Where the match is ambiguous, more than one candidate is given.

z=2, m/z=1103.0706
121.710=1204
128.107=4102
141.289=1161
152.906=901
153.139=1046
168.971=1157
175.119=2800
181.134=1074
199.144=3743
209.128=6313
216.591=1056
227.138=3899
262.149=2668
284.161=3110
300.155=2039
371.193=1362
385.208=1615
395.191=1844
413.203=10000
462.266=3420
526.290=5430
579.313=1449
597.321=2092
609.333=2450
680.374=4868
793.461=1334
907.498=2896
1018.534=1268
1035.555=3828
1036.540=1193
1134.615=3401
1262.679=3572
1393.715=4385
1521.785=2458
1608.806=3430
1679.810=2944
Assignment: [Acetyl]-LAGELASQMQVQNIAFSLSR
Assignment confidence: 80%
Next best: something else (confidence 20%)
Assignments: 413.20 -> b(4), 209.13 -> b(2)-H2O, 526.29 -> b(5), 680.37 -> y(6), 1393.72 -> y(12), 128.11 -> a(1), 227.14 -> b(2), 1035.56 -> y(9), 199.14 -> a(2), 1262.68 -> y(11), 1608.81 -> y(14), 462.27 -> y(4), 1134.62 -> y(10), 284.16 -> b(3), 907.50 -> y(8), 175.12 -> y(1), 262.15 -> y(2), 1521.79 -> y(13), 609.33 -> y(5), 597.32 -> b(6), 300.16 -> internal GEL, 395.19 -> b(4)-H2O, 385.21 -> a(4), 579.31 -> b(6)-H2O, 371.19 -> internal AGEL, 793.46 -> y(7), 1018.53 -> y(9)-NH3

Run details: The biological material was derived from Cupriavidus necator H16. Conditions of this sample: strain: Re2058/pCB113 (derived from H16); material: promoter pull-down eluate from crude protein extract; medium: mineral salts medium with canola oil and urea; treatment: promoter DNA pull-down. The digesting enzyme was trypsin. Tandem mass spectra were obtained on Q Exactive HF. Where isotope peaks gave a fragment's charge, it was converted to its singly charged m/z.